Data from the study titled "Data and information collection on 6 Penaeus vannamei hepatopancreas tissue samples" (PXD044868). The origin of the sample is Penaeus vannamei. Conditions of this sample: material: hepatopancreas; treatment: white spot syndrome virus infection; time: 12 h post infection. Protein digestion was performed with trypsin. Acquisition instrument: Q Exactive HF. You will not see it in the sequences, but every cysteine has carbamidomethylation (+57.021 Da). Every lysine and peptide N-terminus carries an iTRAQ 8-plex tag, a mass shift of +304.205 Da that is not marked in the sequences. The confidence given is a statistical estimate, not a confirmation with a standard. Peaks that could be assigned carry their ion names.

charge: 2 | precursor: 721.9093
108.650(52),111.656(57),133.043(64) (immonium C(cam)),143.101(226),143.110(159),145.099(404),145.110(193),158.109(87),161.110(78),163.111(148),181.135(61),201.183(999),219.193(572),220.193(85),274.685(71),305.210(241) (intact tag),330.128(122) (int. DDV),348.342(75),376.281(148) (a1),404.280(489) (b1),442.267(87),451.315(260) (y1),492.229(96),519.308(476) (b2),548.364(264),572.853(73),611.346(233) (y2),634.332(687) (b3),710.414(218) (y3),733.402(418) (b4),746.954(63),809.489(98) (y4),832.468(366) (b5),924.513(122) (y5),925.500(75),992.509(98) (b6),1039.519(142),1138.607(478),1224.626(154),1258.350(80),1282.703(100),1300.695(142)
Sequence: VDDVVCK
Match probability: 99%
Other contenders: -
Elemental formula: C48[13C]14H107N15[15N]2O19S; Calculated mass: 1441.8060 Da; Precursor error: -1.4 ppm; Backbone bonds with an ion: 6 of 6; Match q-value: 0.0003; Protein: Fatty-acid binding protein (C7M84_012927, E2IH93); Measured neutral mass: 1441.804 Da; Residues the ladder does not order: none